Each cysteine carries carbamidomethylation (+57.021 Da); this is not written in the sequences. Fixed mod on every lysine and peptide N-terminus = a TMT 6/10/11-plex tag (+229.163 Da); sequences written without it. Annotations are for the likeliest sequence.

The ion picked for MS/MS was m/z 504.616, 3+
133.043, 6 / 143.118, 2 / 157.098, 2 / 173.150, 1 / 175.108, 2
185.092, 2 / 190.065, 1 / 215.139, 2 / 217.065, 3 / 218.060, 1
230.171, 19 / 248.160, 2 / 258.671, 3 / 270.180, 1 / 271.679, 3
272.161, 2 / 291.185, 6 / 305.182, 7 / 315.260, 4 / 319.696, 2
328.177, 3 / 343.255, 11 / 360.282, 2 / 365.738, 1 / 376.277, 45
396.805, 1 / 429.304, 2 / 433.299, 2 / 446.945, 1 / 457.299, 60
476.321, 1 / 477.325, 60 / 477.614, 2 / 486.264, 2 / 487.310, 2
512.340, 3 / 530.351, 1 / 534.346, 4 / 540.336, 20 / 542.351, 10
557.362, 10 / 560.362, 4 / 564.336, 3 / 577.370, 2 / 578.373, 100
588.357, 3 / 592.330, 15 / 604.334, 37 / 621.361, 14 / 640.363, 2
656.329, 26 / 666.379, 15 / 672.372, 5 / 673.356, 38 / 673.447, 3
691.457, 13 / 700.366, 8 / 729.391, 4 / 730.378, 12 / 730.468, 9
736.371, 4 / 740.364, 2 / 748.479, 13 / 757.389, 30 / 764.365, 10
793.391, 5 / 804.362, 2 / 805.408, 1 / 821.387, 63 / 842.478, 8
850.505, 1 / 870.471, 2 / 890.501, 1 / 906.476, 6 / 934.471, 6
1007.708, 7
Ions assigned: 376.277 y(1) +K; 477.325 y(2) +T; 578.373 y(3) +T; 691.457 y(4) +L; 748.479 y(5) +G; 343.255 b(1) +I; 457.299 b(2) +N; 604.334 b(3) +M[+15.9949]; 764.365 b(4) +C; 821.387 b(5) +G; 934.471 b(6) +L; 560.362 y(3)-H2O; 673.447 y(4)-H2O; 730.468 y(5)-H2O; 365.738 y(5)-H2O 2+; 890.501 y(6)-H2O; 540.336 b(3)-CH4SO; 700.366 b(4)-CH4SO; 757.389 b(5)-CH4SO; 804.362 b(5)-NH3; 870.471 b(6)-CH4SO; 315.260 a(1); 429.304 a(2); 736.371 a(4); 793.391 a(5); 906.476 a(6); 190.065 int CG-CO; 215.139 int LT; 218.060 int CG; 272.161 int GLT; 133.043 imm. C(cam); 230.171 whole tag
Top candidate: INM[+15.9949]CGLTTK, 99%
PTMs: oxidation on M3 | Molecular formula: C58[13C]8H116N14[15N]2O19S2 | Explained intensity: 70% | Bonds covered: 8 of 8 | From protein: Aspartate aminotransferase, cytoplasmic (Got1, P05201) | Observed mass: 1510.826 Da

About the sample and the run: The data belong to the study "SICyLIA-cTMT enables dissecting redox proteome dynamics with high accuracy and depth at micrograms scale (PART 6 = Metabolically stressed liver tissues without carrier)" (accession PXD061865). Sample species: Mus musculus. Experimental condition: strain: C57BL/6J background; material: liver; tmt channels: wild type and ob/ob mouse livers. Cleaved with trypsin. The instrument used was Orbitrap Fusion Lumos. The software merged each recognised isotope cluster into one peak at charge 1.